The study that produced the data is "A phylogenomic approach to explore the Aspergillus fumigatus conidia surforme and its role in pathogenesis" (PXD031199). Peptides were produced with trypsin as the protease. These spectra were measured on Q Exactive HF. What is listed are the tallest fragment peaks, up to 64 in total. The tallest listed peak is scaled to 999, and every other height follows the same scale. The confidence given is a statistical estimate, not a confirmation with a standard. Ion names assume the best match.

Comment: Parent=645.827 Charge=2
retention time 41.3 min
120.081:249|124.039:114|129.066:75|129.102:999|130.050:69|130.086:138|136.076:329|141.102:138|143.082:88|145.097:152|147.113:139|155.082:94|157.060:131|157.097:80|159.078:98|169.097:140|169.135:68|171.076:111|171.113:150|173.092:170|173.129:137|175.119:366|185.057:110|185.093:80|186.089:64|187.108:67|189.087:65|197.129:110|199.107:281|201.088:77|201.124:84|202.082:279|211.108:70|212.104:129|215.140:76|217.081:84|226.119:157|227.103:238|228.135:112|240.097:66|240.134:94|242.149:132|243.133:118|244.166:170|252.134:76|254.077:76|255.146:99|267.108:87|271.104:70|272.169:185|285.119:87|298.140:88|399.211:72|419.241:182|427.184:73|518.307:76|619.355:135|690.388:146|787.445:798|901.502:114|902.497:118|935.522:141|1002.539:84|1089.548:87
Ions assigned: y1 (175.119), y2 (272.169), y3 (419.241), y4 (518.307), y5 (619.355), y6 (690.388), y7 (787.445), y8 (901.502), y9 (1002.539), y10 (1089.548), b2 (202.082), y2-NH3 (255.146), b2-NH3 (185.057), b3-H2O (271.104), F immonium (120.081)
Possible peptides:
1. SNSTNPATVFPR, probability 99%
Mods: none
Formula: C55H87N17O19
Monoisotopic mass: 1289.6364 Da
Intensity explained: 31%
Backbone bonds with an ion: 10 of 11
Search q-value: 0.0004
Specificity: one end was not made by the enzyme
Residues the ladder does not order: S1-N2